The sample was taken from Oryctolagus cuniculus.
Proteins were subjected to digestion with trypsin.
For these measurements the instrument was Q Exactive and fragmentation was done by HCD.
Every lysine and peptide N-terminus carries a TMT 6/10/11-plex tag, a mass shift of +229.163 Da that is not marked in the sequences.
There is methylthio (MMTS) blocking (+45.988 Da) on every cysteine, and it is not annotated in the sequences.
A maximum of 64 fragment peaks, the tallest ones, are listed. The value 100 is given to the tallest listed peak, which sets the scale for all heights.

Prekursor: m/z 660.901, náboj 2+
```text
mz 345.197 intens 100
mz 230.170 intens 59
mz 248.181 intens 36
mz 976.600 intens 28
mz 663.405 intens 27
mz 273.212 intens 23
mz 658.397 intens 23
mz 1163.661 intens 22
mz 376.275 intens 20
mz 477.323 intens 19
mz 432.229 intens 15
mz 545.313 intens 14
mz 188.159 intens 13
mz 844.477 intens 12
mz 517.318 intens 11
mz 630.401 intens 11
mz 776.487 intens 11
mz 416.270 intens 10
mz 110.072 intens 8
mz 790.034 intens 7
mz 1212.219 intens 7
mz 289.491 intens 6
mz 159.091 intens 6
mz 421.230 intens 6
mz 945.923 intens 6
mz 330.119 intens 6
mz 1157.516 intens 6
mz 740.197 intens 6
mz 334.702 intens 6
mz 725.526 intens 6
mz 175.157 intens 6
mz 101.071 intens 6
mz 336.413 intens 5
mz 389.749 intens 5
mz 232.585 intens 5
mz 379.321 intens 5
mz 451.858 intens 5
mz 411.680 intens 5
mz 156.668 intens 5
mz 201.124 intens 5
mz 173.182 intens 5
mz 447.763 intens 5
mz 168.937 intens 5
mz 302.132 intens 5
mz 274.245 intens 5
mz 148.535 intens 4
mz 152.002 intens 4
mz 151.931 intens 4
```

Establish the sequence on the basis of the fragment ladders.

The neutral mass of the precursor (m/z 660.901, 2+) is 1319.787 Da.

Beginning at water plus a proton (19.018), read the y ions from the C-terminus:
y1 376.275: +357.257 = K(+229.16)
y2 477.323: +101.048 = T
y3 663.405: +186.082 = W
y4 776.487: +113.082 = L/I
y6 976.600: +200.113 = a gap that fits L/I + S, or T + V (order open)
How far from the last y ion to MH+? 344.19 = possibly D, after taking off the terminal +229.16

b series (read from the N-terminus; start 1.007, a proton):
b1 345.197: +344.190 = possibly D, after taking off the terminal +229.16
b2 432.229: +87.032 = S
b3 545.313: +113.084 = L/I
b4 658.397: +113.084 = L/I
b5 844.477: +186.080 = W
Mass difference, last b ion to MH+ minus H2O: 458.31 = a gap that fits K(+229.16) + T (order open)

Together the steps give <344.190>SLLWTK, with each open stretch written as its mass. Leu and Ile weigh the same, so both are written L.

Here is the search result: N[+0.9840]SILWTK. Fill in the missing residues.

Gap 344.190 -> [+229.1629]-N[+0.9840] (344.190)
The whole peptide comes to 1319.785 Da, against 1319.787 measured.

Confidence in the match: very strong
Fragment ions:
immonium W 159.091
internal SI 201.124
cleaved tag 230.170
b1 345.197
y1 376.275
b2 432.229
y2 477.323
a3 517.318
b3 545.313
a4 630.401
b4 658.397
y3 663.405
y4 776.487
b5 844.477
y6 976.600